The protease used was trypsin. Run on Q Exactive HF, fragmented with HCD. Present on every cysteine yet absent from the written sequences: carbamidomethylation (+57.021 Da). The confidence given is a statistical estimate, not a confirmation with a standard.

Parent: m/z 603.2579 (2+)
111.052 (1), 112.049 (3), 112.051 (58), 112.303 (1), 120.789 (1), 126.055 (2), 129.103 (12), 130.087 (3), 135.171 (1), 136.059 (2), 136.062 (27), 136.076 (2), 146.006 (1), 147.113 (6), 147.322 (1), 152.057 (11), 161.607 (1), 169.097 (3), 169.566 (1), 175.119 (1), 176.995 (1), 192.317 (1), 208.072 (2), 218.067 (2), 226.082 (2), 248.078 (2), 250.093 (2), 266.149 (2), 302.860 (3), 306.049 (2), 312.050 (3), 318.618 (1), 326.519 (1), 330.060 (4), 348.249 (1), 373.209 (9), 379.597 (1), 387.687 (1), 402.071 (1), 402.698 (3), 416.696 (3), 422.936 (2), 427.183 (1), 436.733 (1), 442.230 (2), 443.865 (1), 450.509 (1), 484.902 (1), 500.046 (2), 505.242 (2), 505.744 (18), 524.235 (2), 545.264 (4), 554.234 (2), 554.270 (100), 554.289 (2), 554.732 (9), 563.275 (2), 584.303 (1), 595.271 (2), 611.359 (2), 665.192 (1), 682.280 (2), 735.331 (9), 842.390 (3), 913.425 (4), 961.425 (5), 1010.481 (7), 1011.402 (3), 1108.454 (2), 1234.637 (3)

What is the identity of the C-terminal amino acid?
It is lysine (K).

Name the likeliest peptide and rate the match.
PPAEEAAS(ph)PEK - 99%

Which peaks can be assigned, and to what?
y1 = 147.11 | y3 = 373.21 | y6 = 682.28 | y9 = 1011.40 | y10 = 1108.45 | y10 2+ = 554.73 | b3 = 266.15 | b5 = 524.24 | b6 = 595.27 | y1-H2O = 129.10 | y1-NH3 = 130.09 | y4-H3PO4 = 442.23 | y6-H3PO4 = 584.30 | y8-H3PO4 = 842.39 | y9-H3PO4 = 913.43 | y10-H3PO4 = 1010.48 | y10-H3PO4 2+ = 505.74 | b8-H3PO4 = 735.33 | b10-H3PO4 = 961.43 | p-H3PO4 2+ = 554.27 | internal PA = 169.10 | internal PAEE = 427.18